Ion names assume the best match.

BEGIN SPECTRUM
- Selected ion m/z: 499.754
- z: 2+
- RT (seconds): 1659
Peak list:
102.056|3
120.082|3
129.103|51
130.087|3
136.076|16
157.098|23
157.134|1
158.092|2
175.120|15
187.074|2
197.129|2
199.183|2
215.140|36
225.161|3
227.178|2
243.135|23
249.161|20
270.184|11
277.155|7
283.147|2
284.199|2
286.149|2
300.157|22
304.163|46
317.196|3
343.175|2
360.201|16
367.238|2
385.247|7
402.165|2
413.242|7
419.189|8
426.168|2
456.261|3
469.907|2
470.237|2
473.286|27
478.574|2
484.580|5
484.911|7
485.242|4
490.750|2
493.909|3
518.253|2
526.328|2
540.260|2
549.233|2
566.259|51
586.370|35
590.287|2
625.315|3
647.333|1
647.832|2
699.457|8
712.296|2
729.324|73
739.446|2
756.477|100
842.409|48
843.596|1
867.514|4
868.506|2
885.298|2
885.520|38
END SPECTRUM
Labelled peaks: 175.120 (y(1)); 304.163 (y(2)); 419.189 (y(3)); 566.259 (y(4)); 729.324 (y(5)); 842.409 (y(6)); 157.098 (b(2)); 270.184 (b(3)); 158.092 (y(1)-NH3); 286.149 (y(2)-H2O); 402.165 (y(3)-NH3); 549.233 (y(4)-NH3); 712.296 (y(5)-NH3); 129.103 (a(2)); 490.750 (prec-H2O(2+)); 249.161 (LY-CO internal); 277.155 (LY internal); 426.168 (YFD internal); 102.056 (imm. E); 120.082 (imm. F); 136.076 (imm. Y)
Candidates, best first:
* GVLYFDER	99%
Formula: C46H67N11O14
Share of listed intensity explained: 49%
Bond coverage: 6 of 7
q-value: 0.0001
Protein match: Uncharacterized protein (C3Y92_04395, A0A4V0YQJ5)
Location: 47-54
Residues whose order the peaks leave open: G1-V2
Likely co-fragmented peptide: IEGLLLGQR (2+, m/z 499.81): 243.135 (b(2)); 300.157 (b(3)); 360.201 (y(3)); 413.242 (b(4)); 473.286 (y(4)); 526.328 (b(5)); 586.370 (y(5)); 699.457 (y(6)); 756.477 (y(7)); 885.520 (y(8))

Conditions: Conditions of this sample: material: cells; genotype: wild type; treatment: electron donor: methanol; dose: 20 mM; medium: sulfate basal medium with cobalt and vitamin B12; time: mid-exponential phase. The peptides come from proteins digested with trypsin. MS2 spectra: HCD, acquired on Orbitrap Exploris 480.